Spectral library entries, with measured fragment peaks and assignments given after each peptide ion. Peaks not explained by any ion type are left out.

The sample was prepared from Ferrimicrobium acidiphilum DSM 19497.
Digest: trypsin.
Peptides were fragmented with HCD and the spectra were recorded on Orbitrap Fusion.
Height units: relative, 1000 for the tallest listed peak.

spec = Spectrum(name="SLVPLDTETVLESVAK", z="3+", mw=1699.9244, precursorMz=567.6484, productMz=np.array([147.112,173.128,183.149,201.124,211.145,213.163,218.150,300.192,323.691,326.172,373.228,404.252,427.221,515.282,533.296,556.262,646.380,657.312,692.375,701.379,741.905,742.409,745.448,750.916,751.416,837.437,846.496,855.456,938.478,975.535,1076.572,1077.577,1173.608,1191.611]), intensity=np.array([46,660,126,839,94,43,115,199,70,235,47,198,90,47,429,143,1000,142,332,561,79,86,252,191,235,57,470,62,105,96,59,66,116,323]), annotation=["y1","a2","int. PL-CO","b2","int. PL","int. LV","y2","b3","y6 2+","int. PLD","y7 2+","y4","int. PLDT","y5-H2O","y5","int. PLDTE","y6","int. PLDTET","y13-H2O 2+","y13 2+","y14-H2O 2+","y14-NH3 2+","y7","y14 2+","y14 2+ iso1","b8-H2O","y8","b8","b9-H2O","y9","y10","y10 iso1","y11-H2O","y11"])
Probability correct: 99%

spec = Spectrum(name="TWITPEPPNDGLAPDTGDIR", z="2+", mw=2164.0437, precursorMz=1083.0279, productMz=np.array([215.139,260.140,288.135,288.204,401.220,484.256,502.269,561.304,719.354,773.381,832.405,844.417,882.925,1014.519,1340.646,1392.688,1437.695,1663.790,1764.845]), intensity=np.array([77,102,356,126,229,82,192,82,1000,283,538,99,404,155,95,110,662,744,147]), annotation=["int. IT","a2","b2","y2","b3","b4-H2O","b4","y5","y14 2+","y7","y16 2+","y8","y17 2+","y10","y13","b13","y14","y16","y17"])
Probability correct: 99%

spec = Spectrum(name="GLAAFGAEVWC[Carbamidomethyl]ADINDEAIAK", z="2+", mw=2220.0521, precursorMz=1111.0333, productMz=np.array([242.150,313.187,402.271,646.342,717.363,760.378,816.425,873.472,988.498,1059.538,1219.566,1405.645,1504.707,1633.755,1634.762,1761.815]), intensity=np.array([216,136,101,107,158,132,133,150,156,277,579,1000,387,211,236,288]), annotation=["b3","b4","y4","y6","b8","y7","b9","y8","y9","y10","y11","y12","y13","y14","y14 iso1","y16"])
Probability correct: 99%